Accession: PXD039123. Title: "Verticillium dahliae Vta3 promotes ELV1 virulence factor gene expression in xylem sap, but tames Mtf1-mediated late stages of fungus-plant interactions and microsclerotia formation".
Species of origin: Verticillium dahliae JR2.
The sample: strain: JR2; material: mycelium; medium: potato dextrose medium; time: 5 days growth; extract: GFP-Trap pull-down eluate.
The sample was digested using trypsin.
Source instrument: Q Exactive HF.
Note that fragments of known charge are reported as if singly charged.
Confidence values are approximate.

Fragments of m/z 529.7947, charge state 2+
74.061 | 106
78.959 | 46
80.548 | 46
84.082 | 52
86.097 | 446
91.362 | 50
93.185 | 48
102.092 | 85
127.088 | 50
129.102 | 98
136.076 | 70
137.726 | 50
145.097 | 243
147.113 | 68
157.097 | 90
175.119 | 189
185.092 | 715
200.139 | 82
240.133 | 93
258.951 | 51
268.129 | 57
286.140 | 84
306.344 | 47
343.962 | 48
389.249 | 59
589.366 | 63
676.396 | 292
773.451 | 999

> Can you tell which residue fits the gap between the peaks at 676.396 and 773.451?
For a gap of 97.055, the match is proline (P), with residue mass 97.053.

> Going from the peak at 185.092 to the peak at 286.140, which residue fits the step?
A difference of 101.048 is observed; it matches threonine (T), residue mass 101.048.

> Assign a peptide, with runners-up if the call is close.
(+42.01)-AATPSSITLR
Estimated confidence: secure

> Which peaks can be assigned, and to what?
* 175.12 = y1+
* 389.25 = y3+
* 589.37 = y5+
* 676.40 = y6+
* 773.45 = y7+
* 185.09 = b2+
* 286.14 = b3+
* 268.13 = b3-H2O+
* 157.10 = a2+
* 74.06 = imm T
* 86.10 = imm L/I

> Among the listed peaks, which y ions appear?
y1, y3, y5, y6 and y7.

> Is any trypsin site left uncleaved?
No, none.

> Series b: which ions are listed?
b2 and b3.